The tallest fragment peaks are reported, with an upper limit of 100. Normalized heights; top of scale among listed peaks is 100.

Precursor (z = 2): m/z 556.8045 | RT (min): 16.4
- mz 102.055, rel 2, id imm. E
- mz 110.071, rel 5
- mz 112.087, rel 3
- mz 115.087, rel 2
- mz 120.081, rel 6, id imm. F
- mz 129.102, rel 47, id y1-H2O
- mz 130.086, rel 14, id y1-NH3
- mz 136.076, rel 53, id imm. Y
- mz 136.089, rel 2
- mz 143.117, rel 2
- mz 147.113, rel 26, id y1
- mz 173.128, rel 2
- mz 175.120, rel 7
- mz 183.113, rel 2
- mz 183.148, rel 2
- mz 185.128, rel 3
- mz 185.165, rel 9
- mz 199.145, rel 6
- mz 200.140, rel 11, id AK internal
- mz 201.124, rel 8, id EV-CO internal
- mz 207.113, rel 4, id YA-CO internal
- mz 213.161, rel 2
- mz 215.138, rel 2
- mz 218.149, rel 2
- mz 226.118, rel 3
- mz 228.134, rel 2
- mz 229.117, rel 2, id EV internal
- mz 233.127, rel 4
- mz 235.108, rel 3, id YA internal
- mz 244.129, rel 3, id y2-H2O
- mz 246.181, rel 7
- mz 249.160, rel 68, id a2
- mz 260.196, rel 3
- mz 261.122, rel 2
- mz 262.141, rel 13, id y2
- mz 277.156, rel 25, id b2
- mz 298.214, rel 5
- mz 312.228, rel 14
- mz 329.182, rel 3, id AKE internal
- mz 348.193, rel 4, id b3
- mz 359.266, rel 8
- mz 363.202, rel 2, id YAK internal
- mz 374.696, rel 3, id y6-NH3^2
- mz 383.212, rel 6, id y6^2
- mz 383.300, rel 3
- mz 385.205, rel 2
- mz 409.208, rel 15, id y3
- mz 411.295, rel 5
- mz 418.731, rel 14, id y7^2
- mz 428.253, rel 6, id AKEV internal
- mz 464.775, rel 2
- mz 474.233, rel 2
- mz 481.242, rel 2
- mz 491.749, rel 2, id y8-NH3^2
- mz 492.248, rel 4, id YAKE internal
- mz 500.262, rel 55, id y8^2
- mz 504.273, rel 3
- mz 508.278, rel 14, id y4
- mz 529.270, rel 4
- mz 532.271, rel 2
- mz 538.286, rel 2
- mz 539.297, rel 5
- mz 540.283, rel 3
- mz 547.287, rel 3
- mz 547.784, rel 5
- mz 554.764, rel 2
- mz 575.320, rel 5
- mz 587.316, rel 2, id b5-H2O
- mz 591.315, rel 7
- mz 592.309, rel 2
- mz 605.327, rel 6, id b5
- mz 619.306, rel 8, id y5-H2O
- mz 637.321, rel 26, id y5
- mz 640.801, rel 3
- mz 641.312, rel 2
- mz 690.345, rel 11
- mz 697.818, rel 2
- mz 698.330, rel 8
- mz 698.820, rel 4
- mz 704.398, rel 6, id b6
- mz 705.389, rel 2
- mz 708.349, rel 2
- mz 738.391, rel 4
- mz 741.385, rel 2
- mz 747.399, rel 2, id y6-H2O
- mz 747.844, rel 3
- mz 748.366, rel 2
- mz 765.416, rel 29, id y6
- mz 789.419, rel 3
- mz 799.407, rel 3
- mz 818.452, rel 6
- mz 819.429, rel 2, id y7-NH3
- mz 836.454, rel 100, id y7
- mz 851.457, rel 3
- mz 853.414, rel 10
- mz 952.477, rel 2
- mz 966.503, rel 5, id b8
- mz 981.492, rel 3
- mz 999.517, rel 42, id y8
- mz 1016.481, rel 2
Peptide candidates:
1. IYAKEVFDK (very high)
Mods: none; Monoisotopic mass: 1111.5914 Da; Bond coverage: 8 of 8; Species: Methanococcus maripaludis; Measured neutral mass: 1111.594 Da; Order not fixed by the main ion series: none

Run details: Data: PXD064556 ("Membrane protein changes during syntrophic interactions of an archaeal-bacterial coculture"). The study's record names Nitratidesulfovibrio vulgaris str. Hildenborough and Methanococcus maripaludis S2. The sample: treatment: monoculture; material: whole cells; medium: CCMA medium, anaerobic, 37 °C; time: stationary phase. The enzyme used for digestion was trypsin. Instrument used: Orbitrap Exploris 480. Fragmentation used: HCD.